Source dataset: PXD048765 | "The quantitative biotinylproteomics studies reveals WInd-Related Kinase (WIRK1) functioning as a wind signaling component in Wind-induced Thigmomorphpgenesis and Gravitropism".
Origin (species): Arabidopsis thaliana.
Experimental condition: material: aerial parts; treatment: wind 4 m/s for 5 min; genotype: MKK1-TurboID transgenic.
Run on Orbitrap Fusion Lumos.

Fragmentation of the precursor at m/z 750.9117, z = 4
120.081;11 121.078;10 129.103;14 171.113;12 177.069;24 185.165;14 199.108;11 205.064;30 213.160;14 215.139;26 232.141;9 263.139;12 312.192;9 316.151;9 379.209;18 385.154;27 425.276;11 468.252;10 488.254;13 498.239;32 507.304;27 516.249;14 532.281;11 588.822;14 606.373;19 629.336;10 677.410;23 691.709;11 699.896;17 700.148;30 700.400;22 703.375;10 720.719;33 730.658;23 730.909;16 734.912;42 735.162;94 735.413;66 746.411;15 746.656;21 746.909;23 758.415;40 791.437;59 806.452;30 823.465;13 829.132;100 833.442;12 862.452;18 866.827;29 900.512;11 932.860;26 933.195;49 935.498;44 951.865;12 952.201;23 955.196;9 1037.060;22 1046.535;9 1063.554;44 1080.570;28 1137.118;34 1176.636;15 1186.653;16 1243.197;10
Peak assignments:
829.132: y22 3+
735.162: prec-CH4SO 4+ isotope
735.413: prec-CH4SO 4+ 2nd isotope
791.437: y21 3+
933.195: y25 3+ isotope
935.498: y8
1063.554: y9
734.912: prec-CH4SO 4+
758.415: y20 3+
1137.118: y20 2+
720.719: y19 3+
498.239: b5-H2O
205.064: b2
806.452: y7
700.148: y25 4+ isotope
866.827: y23 3+
1080.570: y19 2+
385.154: b4-H2O
507.304: y4
215.139: int TI
932.860: y25 3+
177.069: a2
952.201: y26 3+ isotope
677.410: y6
746.909: prec-NH3 4+ isotope
700.400: y25 4+ 2nd isotope
1037.060: y18 2+
746.656: prec-NH3 4+
606.373: y5
379.209: y3
699.896: y25 4+
1186.653: y21 2+
746.411: prec-H2O 4+
1176.636: y10
588.822: y10 2+
213.160: int LV
516.249: b5
185.165: int LV-CO
488.254: a5
951.865: y26 3+
171.113: int AV
900.512: y24 3+
120.081: imm(F)
691.709: y18 3+
199.108: int PT
532.281: y9 2+
425.276: int PTIL
629.336: b6
468.252: y8 2+
703.375: y12 2+
1243.197: y22 2+
232.141: y2
312.192: int PTI
1046.535: y9-NH3
Proposed peptide: M(+15.99)GPTILVLSPTRELATQIQEEAVKFGR (99%)
Mods: oxidation on M1
Elemental formula: C132H222N36O41S
Monoisotopic mass: 2999.6114 Da
Precursor error: +2.1 ppm
Protein's organism: Arabidopsis thaliana
Observed mass: 2999.618 Da